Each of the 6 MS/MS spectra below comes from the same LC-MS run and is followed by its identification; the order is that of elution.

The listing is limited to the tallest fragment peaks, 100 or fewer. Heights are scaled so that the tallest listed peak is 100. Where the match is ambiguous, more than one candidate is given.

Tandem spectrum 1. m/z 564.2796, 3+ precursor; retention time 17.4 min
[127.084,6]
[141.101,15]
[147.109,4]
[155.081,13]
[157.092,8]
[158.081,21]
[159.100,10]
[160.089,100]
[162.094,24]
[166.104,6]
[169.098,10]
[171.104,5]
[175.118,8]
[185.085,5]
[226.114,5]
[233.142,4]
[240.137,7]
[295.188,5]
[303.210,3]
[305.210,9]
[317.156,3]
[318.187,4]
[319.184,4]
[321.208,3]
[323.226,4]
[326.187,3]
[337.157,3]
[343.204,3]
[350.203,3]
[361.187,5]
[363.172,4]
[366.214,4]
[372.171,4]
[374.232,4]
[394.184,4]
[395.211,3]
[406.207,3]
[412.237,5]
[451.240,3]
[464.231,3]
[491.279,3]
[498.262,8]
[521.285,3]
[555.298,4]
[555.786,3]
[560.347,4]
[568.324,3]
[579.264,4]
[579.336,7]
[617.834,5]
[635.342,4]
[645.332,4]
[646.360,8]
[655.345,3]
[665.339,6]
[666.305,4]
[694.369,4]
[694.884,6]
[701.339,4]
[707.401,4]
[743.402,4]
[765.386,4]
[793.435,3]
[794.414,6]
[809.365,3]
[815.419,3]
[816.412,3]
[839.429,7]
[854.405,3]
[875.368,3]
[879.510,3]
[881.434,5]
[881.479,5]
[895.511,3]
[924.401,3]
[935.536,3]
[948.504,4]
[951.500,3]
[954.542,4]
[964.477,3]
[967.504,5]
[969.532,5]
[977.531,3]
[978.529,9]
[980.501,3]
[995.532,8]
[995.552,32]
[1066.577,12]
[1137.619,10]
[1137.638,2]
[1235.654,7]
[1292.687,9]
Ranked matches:
- [+42.0106]-MEPGPAAPSSGAPRPAR [0.90]
Assigned peaks: 1066.577 = y11; 1137.619 = y12; 978.529 = y10-NH3; 175.118 = y1; 995.532 = y10; 579.336 = y5-NH3; 794.414 = y8-NH3; 694.884 = y15++; 617.834 = y13++; 707.401 = y7-NH3; 666.305 = b14-NH3++; 793.435 = y8-H2O; 977.531 = y10-H2O; 326.187 = y3-NH3; 343.204 = y3

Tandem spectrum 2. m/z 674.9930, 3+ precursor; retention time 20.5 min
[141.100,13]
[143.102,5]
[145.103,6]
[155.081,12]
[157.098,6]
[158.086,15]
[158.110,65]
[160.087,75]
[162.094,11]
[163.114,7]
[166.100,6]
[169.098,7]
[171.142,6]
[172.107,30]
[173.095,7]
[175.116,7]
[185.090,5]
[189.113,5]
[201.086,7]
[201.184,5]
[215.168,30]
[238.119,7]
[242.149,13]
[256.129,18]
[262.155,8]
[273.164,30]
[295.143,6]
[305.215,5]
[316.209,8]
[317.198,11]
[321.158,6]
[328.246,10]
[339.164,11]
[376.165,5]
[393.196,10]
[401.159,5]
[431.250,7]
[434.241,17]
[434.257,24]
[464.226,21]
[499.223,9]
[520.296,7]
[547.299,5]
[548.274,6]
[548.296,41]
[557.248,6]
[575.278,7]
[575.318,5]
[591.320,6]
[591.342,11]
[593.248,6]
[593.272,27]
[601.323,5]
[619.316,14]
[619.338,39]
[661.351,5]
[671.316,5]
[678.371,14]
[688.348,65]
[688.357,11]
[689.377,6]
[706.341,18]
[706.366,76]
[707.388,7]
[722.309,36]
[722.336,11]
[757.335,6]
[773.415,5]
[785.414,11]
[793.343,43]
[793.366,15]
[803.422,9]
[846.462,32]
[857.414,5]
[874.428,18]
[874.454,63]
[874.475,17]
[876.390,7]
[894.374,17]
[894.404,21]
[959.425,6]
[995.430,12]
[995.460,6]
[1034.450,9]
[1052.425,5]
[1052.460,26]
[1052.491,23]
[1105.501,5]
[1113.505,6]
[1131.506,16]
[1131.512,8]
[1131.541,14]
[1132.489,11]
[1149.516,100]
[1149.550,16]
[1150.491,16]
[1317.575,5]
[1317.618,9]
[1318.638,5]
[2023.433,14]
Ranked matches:
- [+304.2054]-ENASPAPGTTAEEAMSR [0.99]
Assigned peaks: 1149.516 = y11; 706.366 = b4; 874.454 = b6; 793.343 = y7; 548.296 = b2; 619.338 = b3; 722.309 = y6; 846.462 = a6; 593.272 = y5; 1052.460 = y10; 434.257 = b1; 464.226 = y4; 894.404 = y8; 256.129 = ASP internal; 678.371 = a4; 141.100 = PA-CO internal; 155.081 = PG internal; 785.414 = b5-H2O; 591.342 = a3; 688.357 = b4-H2O; 1132.489 = y11-NH3; 393.196 = y3; 1317.618 = y13; 803.422 = b5; 1034.450 = y10-H2O; 1131.512 = y11-H2O; 262.155 = y2; 175.116 = y1; 201.086 = AE internal; 876.390 = y8-H2O; 520.296 = a2; 169.098 = PA internal; 238.119 = ASP-H2O internal; 995.460 = y9; 601.323 = b3-H2O; 376.165 = y3-NH3; 857.414 = b6-NH3; 305.215 = tag ion

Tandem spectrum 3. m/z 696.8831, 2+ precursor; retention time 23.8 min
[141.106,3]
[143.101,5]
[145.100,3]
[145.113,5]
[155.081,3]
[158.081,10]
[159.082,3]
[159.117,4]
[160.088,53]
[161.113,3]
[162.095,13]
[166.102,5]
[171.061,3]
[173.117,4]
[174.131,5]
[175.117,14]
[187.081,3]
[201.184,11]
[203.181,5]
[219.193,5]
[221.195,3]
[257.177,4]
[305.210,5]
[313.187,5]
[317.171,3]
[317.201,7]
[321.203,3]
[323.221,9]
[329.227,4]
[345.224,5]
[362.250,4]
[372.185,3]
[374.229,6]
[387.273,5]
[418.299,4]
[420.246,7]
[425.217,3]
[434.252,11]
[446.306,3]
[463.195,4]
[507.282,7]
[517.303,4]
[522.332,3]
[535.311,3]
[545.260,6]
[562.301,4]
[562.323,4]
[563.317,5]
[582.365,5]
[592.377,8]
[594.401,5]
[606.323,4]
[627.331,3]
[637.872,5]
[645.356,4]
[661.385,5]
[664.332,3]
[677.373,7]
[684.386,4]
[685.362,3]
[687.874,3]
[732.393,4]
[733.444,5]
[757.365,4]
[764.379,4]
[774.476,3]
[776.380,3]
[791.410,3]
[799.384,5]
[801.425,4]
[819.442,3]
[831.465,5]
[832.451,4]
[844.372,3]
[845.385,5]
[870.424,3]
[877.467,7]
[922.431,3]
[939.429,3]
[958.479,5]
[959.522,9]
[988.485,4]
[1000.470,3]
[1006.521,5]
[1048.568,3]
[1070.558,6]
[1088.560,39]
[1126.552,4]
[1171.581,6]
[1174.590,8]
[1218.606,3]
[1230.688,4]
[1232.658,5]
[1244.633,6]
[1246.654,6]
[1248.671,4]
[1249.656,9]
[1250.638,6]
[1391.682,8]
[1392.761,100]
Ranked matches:
- [+304.2054]-EQVSEELVR [0.90]
Assigned peaks: 175.117 = y1; 434.252 = b1; 959.522 = y8; 877.467 = b5; 387.273 = y3; 1006.521 = b6; 661.385 = b3; 831.465 = y7; 645.356 = y5; 732.393 = y6; 988.485 = b6-H2O; 562.323 = b2; 687.874 = parent-H2O++

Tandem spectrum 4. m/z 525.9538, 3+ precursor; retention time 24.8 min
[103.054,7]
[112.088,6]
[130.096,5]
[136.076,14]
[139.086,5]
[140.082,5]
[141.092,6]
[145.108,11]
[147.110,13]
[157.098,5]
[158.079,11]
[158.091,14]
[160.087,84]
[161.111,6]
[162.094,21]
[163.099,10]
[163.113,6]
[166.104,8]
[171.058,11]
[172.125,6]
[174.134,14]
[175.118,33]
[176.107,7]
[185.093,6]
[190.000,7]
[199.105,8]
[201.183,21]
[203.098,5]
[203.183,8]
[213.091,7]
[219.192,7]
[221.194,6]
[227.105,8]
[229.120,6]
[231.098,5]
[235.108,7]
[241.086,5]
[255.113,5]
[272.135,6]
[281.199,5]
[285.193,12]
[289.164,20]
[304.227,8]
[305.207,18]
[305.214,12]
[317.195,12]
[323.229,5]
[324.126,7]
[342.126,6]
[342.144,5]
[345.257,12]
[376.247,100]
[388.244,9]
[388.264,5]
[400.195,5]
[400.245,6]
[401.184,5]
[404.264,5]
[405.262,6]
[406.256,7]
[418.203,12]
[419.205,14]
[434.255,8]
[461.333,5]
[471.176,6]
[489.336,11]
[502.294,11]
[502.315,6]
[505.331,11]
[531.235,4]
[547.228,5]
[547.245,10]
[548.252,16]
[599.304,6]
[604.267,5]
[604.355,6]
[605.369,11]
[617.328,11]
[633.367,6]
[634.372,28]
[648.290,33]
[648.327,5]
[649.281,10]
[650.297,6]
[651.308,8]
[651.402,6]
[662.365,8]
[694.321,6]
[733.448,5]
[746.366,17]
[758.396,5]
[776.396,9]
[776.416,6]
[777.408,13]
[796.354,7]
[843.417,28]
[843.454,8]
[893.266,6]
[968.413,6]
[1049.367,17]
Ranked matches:
- [+304.2054]-TVEVPEDEVVR [0.99]
Assigned peaks: 175.118 = y1; 634.372 = b3; 843.417 = y7; 746.366 = y6; 158.091 = y1-NH3; 305.214 = tag ion; 505.331 = b2; 617.328 = y5; 502.294 = y4; 406.256 = b1; 112.088 = imm. R-NH3; 599.304 = y5-H2O; 733.448 = b4

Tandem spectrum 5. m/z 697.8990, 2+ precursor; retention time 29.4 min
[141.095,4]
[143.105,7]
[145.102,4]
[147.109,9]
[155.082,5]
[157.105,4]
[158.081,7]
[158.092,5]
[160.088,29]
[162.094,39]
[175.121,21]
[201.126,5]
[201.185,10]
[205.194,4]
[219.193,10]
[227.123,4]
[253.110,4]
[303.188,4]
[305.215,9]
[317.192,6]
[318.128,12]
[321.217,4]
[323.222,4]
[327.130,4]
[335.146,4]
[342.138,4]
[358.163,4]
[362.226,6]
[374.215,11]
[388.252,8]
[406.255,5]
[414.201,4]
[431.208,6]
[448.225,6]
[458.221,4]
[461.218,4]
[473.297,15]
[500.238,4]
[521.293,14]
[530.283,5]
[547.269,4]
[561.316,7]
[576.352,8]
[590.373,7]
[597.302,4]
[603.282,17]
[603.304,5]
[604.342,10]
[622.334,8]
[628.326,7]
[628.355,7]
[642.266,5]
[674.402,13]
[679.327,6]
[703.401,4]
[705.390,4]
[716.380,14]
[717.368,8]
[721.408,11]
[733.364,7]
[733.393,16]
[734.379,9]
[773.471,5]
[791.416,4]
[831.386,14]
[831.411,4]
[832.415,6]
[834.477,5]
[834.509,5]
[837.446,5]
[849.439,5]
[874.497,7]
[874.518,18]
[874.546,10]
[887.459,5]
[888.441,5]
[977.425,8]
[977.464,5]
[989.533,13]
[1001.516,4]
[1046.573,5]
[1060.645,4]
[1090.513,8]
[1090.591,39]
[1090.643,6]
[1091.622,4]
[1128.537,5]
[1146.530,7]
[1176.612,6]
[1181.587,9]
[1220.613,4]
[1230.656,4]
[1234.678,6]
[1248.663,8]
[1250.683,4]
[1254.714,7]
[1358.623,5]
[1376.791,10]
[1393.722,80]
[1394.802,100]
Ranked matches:
- [+304.2054]-TDTVIILC[+57.0215]R [0.99]
Assigned peaks: 1394.802 = parent; 175.121 = y1; 874.518 = y7; 521.293 = b2; 989.533 = y8; 674.402 = y5; 318.128 = y2-NH3; 721.408 = b4; 622.334 = b3; 561.316 = y4; 431.208 = y3-NH3; 448.225 = y3; 773.471 = y6; 406.255 = b1; 158.092 = y1-NH3; 834.477 = b5; 335.146 = y2; 703.401 = b4-H2O; 1060.645 = b7

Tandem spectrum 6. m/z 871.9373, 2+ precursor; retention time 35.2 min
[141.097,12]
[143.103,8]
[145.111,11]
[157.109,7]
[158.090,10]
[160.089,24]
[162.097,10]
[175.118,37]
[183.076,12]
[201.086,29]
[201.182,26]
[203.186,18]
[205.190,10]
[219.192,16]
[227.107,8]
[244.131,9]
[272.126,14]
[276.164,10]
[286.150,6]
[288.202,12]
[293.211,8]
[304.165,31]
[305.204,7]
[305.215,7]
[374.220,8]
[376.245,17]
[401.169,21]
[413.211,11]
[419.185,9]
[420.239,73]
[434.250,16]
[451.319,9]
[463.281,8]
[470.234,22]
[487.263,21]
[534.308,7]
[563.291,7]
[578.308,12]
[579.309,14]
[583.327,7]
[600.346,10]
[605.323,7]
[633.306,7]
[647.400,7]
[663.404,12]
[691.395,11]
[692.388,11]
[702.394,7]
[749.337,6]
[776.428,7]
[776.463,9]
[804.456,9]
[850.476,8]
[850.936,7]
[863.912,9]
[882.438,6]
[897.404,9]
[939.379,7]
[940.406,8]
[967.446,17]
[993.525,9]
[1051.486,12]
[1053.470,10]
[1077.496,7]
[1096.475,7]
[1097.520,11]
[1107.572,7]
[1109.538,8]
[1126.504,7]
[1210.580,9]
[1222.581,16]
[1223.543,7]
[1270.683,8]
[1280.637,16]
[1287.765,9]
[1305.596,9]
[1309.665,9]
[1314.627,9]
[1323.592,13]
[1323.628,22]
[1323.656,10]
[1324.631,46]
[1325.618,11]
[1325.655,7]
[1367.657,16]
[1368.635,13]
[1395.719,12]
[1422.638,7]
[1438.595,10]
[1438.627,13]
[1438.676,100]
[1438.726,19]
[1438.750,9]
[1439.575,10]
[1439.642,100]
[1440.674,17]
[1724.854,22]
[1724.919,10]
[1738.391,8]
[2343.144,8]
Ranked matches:
- [+304.2054]-ASALEAFGESAETR [0.90]
Assigned peaks: 175.118 = y1; 967.446 = y9; 376.245 = b1; 1280.637 = y12; 1367.657 = y13; 158.090 = y1-NH3; 276.164 = y2; 463.281 = b2; 1096.475 = y10; 647.400 = b4; 157.109 = y1-H2O; 749.337 = y7

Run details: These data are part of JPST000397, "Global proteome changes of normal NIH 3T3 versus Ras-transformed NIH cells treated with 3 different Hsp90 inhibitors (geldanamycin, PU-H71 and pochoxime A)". The material is from Mus musculus. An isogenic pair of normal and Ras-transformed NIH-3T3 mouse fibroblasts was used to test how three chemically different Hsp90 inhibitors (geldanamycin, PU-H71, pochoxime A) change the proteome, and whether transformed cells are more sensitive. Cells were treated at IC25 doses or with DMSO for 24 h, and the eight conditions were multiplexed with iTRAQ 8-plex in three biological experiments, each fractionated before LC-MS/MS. Protein digestion was performed with trypsin. Acquisition was done on TripleTOF 5600.